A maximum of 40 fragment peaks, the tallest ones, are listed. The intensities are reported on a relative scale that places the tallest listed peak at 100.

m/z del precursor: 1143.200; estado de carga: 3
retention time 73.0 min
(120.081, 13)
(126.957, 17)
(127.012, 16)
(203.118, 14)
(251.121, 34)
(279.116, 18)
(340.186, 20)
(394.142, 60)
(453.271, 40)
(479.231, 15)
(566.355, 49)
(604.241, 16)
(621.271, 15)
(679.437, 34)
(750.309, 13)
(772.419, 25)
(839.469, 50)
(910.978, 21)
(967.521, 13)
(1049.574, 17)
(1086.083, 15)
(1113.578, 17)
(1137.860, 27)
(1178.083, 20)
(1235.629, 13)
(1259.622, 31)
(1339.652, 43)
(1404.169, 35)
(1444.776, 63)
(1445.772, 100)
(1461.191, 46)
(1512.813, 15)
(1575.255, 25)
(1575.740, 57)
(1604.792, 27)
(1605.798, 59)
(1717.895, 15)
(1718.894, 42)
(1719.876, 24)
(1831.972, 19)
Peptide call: FMDLNEC(cam)YEEYINLSNVQHISYLEYLK
Match probability: 90%
PTMs: carbamidomethylation on C7
Identified fragments: {"imm(F)": 120.081, "a2": 251.121, "b2": 279.116, "b3": 394.142, "b5-NH3": 604.241, "b5": 621.271, "b6": 750.309, "y15(2+)": 910.978, "y16(2+)": 967.521, "y18(2+)": 1113.578, "y19(2+)": 1178.083, "y20(2+)": 1259.622, "y21(2+)": 1339.652, "y22(2+)": 1404.169, "y23(2+)": 1461.191, "y25(2+)": 1575.255}

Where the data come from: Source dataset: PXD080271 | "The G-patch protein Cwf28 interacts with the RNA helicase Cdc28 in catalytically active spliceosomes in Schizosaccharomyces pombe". The sample was taken from Schizosaccharomyces pombe. Conditions of this sample: strain: h- cwf28-TAP::KanMX4; genotype: Cwf28 C-terminally TAP-tagged; material: tandem affinity purification eluate from cells; treatment: bait: Cwf28-TAP; medium: YE + 5S, 32 °C; extract: tandem affinity purification, tryptic digest. The protein sample was treated with trypsin for digestion. Acquired on LTQ Orbitrap Elite with HCD.